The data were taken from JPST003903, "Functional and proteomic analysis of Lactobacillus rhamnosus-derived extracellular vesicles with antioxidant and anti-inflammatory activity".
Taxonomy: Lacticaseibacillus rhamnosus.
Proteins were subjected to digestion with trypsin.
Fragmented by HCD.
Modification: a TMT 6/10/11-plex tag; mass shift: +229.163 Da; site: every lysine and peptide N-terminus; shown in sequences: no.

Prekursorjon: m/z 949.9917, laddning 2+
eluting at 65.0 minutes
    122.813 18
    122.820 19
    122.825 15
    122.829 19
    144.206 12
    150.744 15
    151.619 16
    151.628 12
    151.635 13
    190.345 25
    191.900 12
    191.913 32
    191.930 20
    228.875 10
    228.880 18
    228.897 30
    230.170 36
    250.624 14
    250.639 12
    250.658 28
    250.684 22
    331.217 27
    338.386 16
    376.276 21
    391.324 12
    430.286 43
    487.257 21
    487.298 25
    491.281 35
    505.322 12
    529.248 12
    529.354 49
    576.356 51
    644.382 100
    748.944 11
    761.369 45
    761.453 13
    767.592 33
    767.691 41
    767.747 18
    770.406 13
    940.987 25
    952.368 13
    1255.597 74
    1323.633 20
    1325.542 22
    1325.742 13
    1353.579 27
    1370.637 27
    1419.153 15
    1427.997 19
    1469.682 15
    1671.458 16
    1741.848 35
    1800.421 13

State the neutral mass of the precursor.
M = (m/z − 1.00728) × 2 = 1897.969 Da.

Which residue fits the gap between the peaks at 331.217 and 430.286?
Peak-to-peak difference 99.069; matches valine (V), residue mass 99.068.

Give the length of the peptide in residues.
It has 13 residues.

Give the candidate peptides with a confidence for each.
1. TVVN[Deamidated]GYEQSDAEK (very high, 99%)

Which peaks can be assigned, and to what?
cleaved tag: 230.170
b1: 331.217
y1: 376.276
b2: 430.286
y2: 505.322
b3: 529.354
y3: 576.356
b4: 644.382
precursor-H2O++: 940.987
y9: 1255.597
b10: 1323.633
y10-NH3: 1353.579
y10: 1370.637
y11: 1469.682

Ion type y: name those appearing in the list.
y1, y2, y3, y9, y10 and y11.

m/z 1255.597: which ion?
m/z 1255.597 represents y9, namely the last 9 residues (GYEQSDAEK), charge 1+.

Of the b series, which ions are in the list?
b1, b2, b3, b4 and b10.